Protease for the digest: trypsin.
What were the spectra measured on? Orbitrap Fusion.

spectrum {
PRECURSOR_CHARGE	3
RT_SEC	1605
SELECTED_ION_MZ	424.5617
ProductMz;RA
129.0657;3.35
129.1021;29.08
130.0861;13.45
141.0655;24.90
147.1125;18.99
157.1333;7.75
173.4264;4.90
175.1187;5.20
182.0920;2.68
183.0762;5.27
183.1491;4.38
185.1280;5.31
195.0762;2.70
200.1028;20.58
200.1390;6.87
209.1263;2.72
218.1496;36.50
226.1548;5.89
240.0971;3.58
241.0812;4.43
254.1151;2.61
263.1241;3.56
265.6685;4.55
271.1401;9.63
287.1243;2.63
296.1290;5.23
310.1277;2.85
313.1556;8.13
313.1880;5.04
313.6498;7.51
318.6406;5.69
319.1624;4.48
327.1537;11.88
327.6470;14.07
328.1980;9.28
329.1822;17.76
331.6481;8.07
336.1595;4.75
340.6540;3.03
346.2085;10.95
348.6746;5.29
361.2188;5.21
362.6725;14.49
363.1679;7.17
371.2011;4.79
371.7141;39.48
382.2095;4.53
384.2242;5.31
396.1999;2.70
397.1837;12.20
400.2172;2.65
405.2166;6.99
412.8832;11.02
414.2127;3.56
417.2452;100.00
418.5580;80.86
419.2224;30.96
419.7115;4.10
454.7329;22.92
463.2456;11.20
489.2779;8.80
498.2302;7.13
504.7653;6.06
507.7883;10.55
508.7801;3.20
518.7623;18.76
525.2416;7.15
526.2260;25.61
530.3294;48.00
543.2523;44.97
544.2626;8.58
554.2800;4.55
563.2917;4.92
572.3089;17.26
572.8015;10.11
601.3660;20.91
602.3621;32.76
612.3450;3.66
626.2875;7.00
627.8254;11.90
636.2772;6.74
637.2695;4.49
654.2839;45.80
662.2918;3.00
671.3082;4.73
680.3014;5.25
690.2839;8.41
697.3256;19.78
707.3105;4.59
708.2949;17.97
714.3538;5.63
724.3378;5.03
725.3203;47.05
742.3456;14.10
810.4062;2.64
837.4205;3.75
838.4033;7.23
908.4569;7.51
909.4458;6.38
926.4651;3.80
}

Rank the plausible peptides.
QEREQAIAQAK
Confidence in the match: 0.99
Alternatives: nothing close

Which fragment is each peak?
129.1021 → y1-H2O
130.0861 → y1-NH3
147.1125 → y1
157.1333 → internal AI-CO
185.1280 → internal AI
200.1028 → internal QA
200.1390 → y2-H2O
209.1263 → y4^2+
218.1496 → y2
240.0971 → b2-H2O
241.0812 → b2-NH3
263.1241 → b4-H2O^2+
265.6685 → y5^2+
271.1401 → internal AQA
313.1880 → internal QAI
327.1537 → b5-H2O^2+
327.6470 → b5-NH3^2+
328.1980 → y3-H2O
329.1822 → y3-NH3
336.1595 → b5^2+
346.2085 → y3
362.6725 → b6-H2O^2+
363.1679 → b6-NH3^2+
384.2242 → internal QAIA
396.1999 → b3-H2O
397.1837 → b3-NH3
400.2172 → y4-NH3
414.2127 → b3
417.2452 → y4
418.5580 → precursor-H2O^3+
454.7329 → b8-H2O^2+
507.7883 → y9^2+
518.7623 → b9-H2O^2+
525.2416 → b4-H2O
526.2260 → b4-NH3
530.3294 → y5
543.2523 → b4
554.2800 → b10-H2O^2+
572.3089 → y10^2+
601.3660 → y6
654.2839 → b5-NH3
671.3082 → b5
714.3538 → a6
724.3378 → b6-H2O
725.3203 → b6-NH3
742.3456 → b6
837.4205 → b7-H2O
838.4033 → b7-NH3
908.4569 → b8-H2O
909.4458 → b8-NH3
926.4651 → b8

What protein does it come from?
Tryptophanase (ABID13_005285, A0A3E2VBV3, Enterocloster citroniae), residues 24 to 34.

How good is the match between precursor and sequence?
The calculated value is m/z 424.5616, and the resulting error is +0.2 ppm.